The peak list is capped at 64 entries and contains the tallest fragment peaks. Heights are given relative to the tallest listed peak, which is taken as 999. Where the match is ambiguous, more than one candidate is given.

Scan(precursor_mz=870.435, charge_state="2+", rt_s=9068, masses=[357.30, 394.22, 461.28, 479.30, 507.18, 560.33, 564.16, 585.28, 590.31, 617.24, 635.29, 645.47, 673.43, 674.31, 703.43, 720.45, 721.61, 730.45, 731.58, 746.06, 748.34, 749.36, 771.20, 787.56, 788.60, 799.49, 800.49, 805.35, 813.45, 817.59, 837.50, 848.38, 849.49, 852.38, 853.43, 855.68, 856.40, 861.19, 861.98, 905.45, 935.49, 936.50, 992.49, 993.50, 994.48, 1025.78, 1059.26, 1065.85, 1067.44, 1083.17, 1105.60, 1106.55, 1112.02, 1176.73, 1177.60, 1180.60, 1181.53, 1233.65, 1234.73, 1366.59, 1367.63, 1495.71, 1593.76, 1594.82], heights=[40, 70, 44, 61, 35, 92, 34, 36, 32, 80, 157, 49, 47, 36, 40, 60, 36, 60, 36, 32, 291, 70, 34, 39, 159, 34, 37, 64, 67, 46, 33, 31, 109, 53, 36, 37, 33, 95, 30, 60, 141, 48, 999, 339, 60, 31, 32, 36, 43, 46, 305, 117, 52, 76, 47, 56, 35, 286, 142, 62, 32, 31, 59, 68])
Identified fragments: none
Top hit: no peptide assigned

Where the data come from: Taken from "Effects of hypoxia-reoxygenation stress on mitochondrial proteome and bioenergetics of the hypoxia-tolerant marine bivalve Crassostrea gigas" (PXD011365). Sample: Magallana gigas. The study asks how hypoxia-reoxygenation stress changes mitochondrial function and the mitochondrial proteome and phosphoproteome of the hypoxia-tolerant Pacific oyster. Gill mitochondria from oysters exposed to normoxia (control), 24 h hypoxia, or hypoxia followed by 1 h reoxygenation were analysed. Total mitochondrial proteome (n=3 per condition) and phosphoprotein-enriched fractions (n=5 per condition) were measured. Conditions of this sample: material: gill mitochondria; extract: phosphoprotein-enriched mitochondrial proteins. The sample was digested using trypsin. Spectra were acquired by CID fragmentation. Fragment tolerance: 0.5 m/z.